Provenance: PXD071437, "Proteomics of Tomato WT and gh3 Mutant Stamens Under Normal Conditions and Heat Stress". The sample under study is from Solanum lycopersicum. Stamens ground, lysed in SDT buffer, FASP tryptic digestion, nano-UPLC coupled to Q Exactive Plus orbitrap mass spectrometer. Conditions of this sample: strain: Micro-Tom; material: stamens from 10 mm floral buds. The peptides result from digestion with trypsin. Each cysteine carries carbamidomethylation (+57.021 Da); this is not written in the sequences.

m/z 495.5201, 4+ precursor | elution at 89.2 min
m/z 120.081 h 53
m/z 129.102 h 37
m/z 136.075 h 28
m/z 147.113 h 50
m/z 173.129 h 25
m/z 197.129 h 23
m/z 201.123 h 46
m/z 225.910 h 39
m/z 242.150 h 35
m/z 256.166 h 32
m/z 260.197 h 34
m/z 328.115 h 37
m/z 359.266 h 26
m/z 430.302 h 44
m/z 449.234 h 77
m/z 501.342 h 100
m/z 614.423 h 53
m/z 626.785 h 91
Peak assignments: 147.113 y1 | 260.197 y2 | 359.266 y3 | 430.302 y4 | 501.342 y5 | 614.423 y6 | 626.785 b11 2+ | 129.102 y1-H2O | 242.150 int AAV | 256.166 int LAA | 328.115 int PDD | 120.081 immonium F | 136.075 immonium Y
ID: RGGFKDTYPDDILAAVLK
Match confidence: probable
Modifications: none; Chemical formula: C90H143N23O27; Precursor error: -0.5 ppm; Measured neutral mass: 1978.051 Da; Order not fixed by the main ion series: R1-D11